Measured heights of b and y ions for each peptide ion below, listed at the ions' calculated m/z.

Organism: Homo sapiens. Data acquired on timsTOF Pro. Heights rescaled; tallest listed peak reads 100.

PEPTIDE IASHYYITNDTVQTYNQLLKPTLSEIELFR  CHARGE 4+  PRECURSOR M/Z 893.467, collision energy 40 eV
1445.836 <12> "y12"
1418.758 <2> "y24²⁺"
1378.664 <23> "b12"
1332.752 <11> "y11"
1279.595 <17> "b11"
1204.657 <25> "y10"
1197.157 <20> "y20²⁺"
1178.548 <18> "b10"
1146.634 <19> "y19²⁺"
1107.604 <19> "y9"
1097.099 <37> "y18²⁺"
1063.521 <12> "b9"
1063.513 <15> "b18²⁺"
1033.070 <2> "y17²⁺"
1006.971 <22> "b17²⁺"
1006.557 <8> "y8"
982.546 <23> "y16²⁺"
949.478 <24> "b8"
901.015 <30> "y15²⁺"
893.473 <17> "y7"
885.920 <6> "b15²⁺"
848.430 <5> "b7"
843.993 <44> "y14²⁺"
804.389 <33> "b14²⁺"
753.865 <27> "b13²⁺"
735.346 <16> "b6"
723.422 <26> "y12²⁺"
689.836 <25> "b12²⁺"
677.398 <25> "y5"
666.880 <10> "y11²⁺"
640.301 <100> "b11²⁺"
602.832 <39> "y10²⁺"
589.777 <25> "b10²⁺"
572.283 <7> "b5"
564.314 <14> "y4"
532.264 <23> "b9²⁺"
475.243 <54> "b8²⁺"
447.240 <29> "y7²⁺"
435.271 <13> "y3"
409.219 <10> "b4"

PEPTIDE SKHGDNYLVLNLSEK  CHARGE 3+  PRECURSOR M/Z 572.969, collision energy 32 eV
915.432 <65> "b8"
802.467 <100> "y7"
802.348 <79> "b7"
703.398 <33> "y6"
590.314 <76> "y5"
363.187 <77> "y3"
353.193 <83> "b3"
205.611 <8> "b4²⁺"

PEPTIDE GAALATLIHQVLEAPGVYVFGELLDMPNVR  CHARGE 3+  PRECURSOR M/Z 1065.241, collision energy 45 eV
1485.842 <8> "b15"
1389.719 <52> "y12"
1388.790 <53> "b14"
1317.753 <17> "b13"
1290.651 <35> "y11"
1143.583 <47> "y10"
1086.561 <44> "y9"
1075.626 <47> "b11"
1054.581 <66> "b21²⁺"
976.557 <65> "b10"
957.519 <37> "y8"
952.536 <34> "b19²⁺"
848.499 <50> "b9"
844.435 <18> "y7"
821.470 <79> "b17²⁺"
771.936 <69> "b16²⁺"
731.350 <70> "y6"
695.363 <65> "y12²⁺"
694.898 <72> "b14²⁺"
659.380 <100> "b13²⁺"
616.324 <57> "y5"
594.859 <68> "b12²⁺"
538.317 <49> "b11²⁺"
485.283 <84> "y4"
485.272 <33> "b6"
388.230 <100> "y3"

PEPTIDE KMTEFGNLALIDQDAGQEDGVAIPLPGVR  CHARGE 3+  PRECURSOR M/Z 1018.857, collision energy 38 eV
1218.655 <49> "b11"
1209.086 <42> "b23²⁺"
1152.544 <58> "b22²⁺"
1117.026 <48> "b21²⁺"
1105.571 <30> "b10"
1093.636 <40> "y11"
1067.491 <34> "b20²⁺"
992.487 <41> "b9"
981.467 <55> "b18²⁺"
978.609 <55> "y10"
918.958 <50> "y18²⁺"
916.946 <69> "b17²⁺"
861.444 <62> "y17²⁺"
822.520 <36> "y8"
808.366 <38> "b7"
751.482 <50> "y7"
739.902 <68> "y15²⁺"
638.398 <100> "y6"
609.831 <90> "b11²⁺"
541.346 <61> "y5"
428.262 <50> "y4"

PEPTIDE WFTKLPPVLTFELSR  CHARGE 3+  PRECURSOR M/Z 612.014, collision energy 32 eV
1082.640 <40> "b9"
1061.599 <8> "y9"
969.556 <25> "b8"
865.478 <90> "y7"
773.434 <65> "b6"
752.394 <89> "y6"
676.382 <35> "b5"
651.346 <31> "y5"
504.278 <54> "y4"
435.747 <73> "b7²⁺"
435.203 <74> "b3"
375.235 <75> "y3"
334.155 <100> "b2"

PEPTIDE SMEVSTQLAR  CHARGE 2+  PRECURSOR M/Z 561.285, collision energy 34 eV
903.489 <36> "y8"
876.413 <21> "b8"
774.447 <51> "y7"
675.378 <100> "y6"
588.346 <25> "y5"
487.299 <20> "y4"
447.191 <17> "b4"
359.240 <20> "y3"
348.122 <28> "b3"
219.080 <31> "b2"

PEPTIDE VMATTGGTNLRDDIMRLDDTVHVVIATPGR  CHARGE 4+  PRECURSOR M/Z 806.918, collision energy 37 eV
1138.554 <68> "b21²⁺"
1038.496 <100> "b19²⁺"
949.558 <72> "y9"
812.499 <46> "y8"
713.430 <75> "y7"
614.362 <36> "y6"
430.241 <67> "y4"

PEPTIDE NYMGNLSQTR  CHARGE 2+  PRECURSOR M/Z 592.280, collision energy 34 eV
906.446 <23> "y8"
775.406 <100> "y7"
718.384 <88> "y6"
693.302 <96> "b6"
604.341 <87> "y5"
491.257 <62> "y4"
278.114 <82> "b2"

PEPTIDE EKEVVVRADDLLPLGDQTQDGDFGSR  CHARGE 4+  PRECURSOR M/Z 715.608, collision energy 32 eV
1367.753 <80> "b12"
1225.508 <34> "y11"
982.422 <36> "y9"
881.375 <41> "y8"
840.494 <23> "b7"
753.316 <39> "y7"
746.837 <92> "y14²⁺"
732.906 <62> "b13²⁺"
684.393 <61> "b6"
684.380 <67> "b12²⁺"
638.289 <34> "y6"
627.838 <65> "b11²⁺"
585.324 <75> "b5"
571.296 <69> "b10²⁺"
466.241 <15> "y4"
441.191 <82> "y8²⁺"
319.172 <100> "y3"

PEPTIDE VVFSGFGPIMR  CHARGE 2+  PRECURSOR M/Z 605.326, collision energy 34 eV
1011.508 <100> "y9"
864.440 <96> "y8"
777.408 <38> "y7"
720.386 <12> "y6"
573.318 <75> "y5"
516.296 <34> "y4"
199.144 <66> "b2"

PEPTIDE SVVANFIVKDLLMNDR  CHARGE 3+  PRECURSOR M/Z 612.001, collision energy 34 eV
1216.672 <38> "y10"
1103.588 <65> "y9"
1004.519 <100> "y8"
876.424 <62> "y7"
824.448 <94> "y14²⁺"
774.914 <39> "y13²⁺"
761.397 <48> "y6"
739.395 <79> "y12²⁺"
682.374 <59> "y11²⁺"
648.313 <24> "y5"
535.229 <50> "y4"
404.189 <30> "y3"

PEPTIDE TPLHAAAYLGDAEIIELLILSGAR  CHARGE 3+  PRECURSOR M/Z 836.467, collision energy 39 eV
1665.848 <46> "b16"
1423.722 <55> "b14"
1310.638 <54> "b13"
1197.757 <24> "y11"
1110.558 <36> "b11"
1084.672 <45> "y10"
1003.054 <59> "b19²⁺"
995.531 <50> "b10"
971.588 <52> "y9"
946.512 <27> "b18²⁺"
938.509 <17> "b9"
923.520 <16> "y17²⁺"
889.970 <48> "b17²⁺"
842.546 <48> "y8"
833.428 <22> "b16²⁺"
825.425 <59> "b8"
768.906 <72> "b15²⁺"
729.462 <96> "y7"
712.364 <46> "b14²⁺"
662.362 <30> "b7"
655.822 <45> "b13²⁺"
616.378 <61> "y6"
599.382 <24> "y11²⁺"
591.325 <60> "b6"
591.301 <62> "b12²⁺"
555.783 <38> "b11²⁺"
503.294 <79> "y5"
469.758 <100> "b9²⁺"
390.210 <44> "y4"
303.178 <44> "y3"
246.156 <66> "y2"

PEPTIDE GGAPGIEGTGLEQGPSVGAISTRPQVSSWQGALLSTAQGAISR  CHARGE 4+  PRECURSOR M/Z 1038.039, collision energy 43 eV
1573.797 <97> "b33²⁺"
1517.255 <56> "b32²⁺"
1321.704 <71> "y26²⁺"
1209.125 <37> "b26²⁺"
1167.564 <48> "b13"
1047.035 <68> "b23²⁺"
1003.553 <69> "y10"
910.463 <52> "b11"
890.469 <100> "y9"
803.437 <71> "y8"
740.357 <88> "b9"
702.389 <64> "y7"
631.352 <68> "y6"
594.341 <100> "y12²⁺"
582.288 <60> "b7"
503.294 <99> "y5"
453.246 <51> "b6"
340.162 <88> "b5"